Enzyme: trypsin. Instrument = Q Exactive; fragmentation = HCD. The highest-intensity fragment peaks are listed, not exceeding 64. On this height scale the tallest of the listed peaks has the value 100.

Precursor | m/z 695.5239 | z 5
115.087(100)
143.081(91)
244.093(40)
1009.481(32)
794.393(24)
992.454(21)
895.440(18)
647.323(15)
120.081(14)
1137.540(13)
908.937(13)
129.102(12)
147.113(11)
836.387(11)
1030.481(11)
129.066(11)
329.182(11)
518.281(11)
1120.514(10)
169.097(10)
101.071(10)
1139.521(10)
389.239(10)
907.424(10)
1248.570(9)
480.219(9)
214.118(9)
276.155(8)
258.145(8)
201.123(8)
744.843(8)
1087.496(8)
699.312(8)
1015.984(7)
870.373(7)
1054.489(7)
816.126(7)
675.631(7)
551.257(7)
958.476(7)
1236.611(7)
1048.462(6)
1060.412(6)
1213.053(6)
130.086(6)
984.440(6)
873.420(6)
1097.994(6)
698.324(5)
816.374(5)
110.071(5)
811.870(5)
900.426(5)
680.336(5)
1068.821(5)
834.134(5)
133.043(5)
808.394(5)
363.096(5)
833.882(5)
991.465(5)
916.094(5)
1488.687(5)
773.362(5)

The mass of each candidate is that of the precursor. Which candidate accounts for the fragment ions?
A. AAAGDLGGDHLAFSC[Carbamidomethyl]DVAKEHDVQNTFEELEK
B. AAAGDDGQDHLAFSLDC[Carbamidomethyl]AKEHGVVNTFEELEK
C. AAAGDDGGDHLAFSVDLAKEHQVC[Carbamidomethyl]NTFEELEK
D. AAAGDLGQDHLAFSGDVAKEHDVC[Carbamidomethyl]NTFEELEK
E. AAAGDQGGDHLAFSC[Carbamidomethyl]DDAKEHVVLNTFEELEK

A.

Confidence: 99%
Identified fragments: imm Q at 101.07, imm H at 110.07, a2 at 115.09, imm F at 120.08, AG internal at 129.07, y1-H2O at 129.10, y1-NH3 at 130.09, imm C(cam) at 133.04, b2 at 143.08, y1 at 147.11, b3 at 214.12, AGD internal at 244.09, y2-H2O at 258.15, y2 at 276.16, AKE internal at 329.18, SC[Carbamidomethyl]D internal at 363.10, y3 at 389.24, HDVQ internal at 480.22, y4 at 518.28, y5 at 647.32, y6 at 794.39, y14++ at 873.42, y7 at 895.44, y15-NH3++ at 900.43, y15++ at 908.94, y23+++ at 916.09, y16++ at 958.48, b20-H2O++ at 984.44, y8-H2O at 991.47, y26+++ at 992.45, y8 at 1009.48, y17++ at 1015.98, y29+++ at 1087.50, y9-NH3 at 1120.51, y9 at 1137.54, y19++ at 1139.52, y20++ at 1213.05, y10 at 1236.61, y21++ at 1248.57, y12 at 1488.69